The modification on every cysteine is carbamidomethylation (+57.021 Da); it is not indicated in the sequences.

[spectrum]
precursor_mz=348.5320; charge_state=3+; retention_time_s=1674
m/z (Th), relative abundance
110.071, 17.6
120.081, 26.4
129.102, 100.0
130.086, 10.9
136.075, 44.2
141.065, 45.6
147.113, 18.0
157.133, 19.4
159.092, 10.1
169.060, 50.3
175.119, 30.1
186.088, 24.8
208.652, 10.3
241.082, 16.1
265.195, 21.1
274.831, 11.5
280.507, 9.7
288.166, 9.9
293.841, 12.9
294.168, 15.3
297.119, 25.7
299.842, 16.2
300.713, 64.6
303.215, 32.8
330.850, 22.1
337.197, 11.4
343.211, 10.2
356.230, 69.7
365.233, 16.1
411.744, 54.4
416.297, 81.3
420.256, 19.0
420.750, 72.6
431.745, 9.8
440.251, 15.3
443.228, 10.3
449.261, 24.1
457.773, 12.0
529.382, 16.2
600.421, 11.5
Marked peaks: {"y1 +R": 175.119, "y2 +K": 303.215, "y3 +L": 416.297, "y3^2": 208.652, "y4 +I": 529.382, "y4^2": 265.195, "y5 +A": 600.421, "y5^2": 300.713, "y6^2 +E": 365.233, "y8^2 +GQ": 457.773, "y6-H2O^2": 356.230, "y7-H2O^2": 420.256, "y7-NH3^2": 420.750, "y8-NH3^2": 449.261, "b2-H2O": 169.060, "b3-H2O": 297.119, "int(GQ)": 186.088}
Candidate: EGQEAILKR
Match probability: 0.99
Monoisotopic mass: 1042.5771 Da
Mass error: -2.8 ppm
Explained intensity: 53%
Backbone bonds with an ion: 7 of 8
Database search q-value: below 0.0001
Source protein: m7GpppX diphosphatase (Dcps, G3HFJ1)
Residues: 246-254
Organism: Cricetulus griseus
Precursor neutral mass: 1042.574 Da
Order not shown by the fragments: G2-Q3

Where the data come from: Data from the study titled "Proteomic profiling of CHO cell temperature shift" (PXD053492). This sample is of Cricetulus griseus origin. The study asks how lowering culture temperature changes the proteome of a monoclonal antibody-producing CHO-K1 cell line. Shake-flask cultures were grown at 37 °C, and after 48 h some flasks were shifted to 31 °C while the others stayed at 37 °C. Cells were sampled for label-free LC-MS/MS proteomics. Sample conditions: strain: CHO-K1 (monoclonal antibody producing); material: cells; medium: SFM-II; treatment: 37 °C (no shift). Enzyme used for proteolysis: trypsin. Mass spectrometer: Orbitrap Eclipse. Fragmentation method: HCD.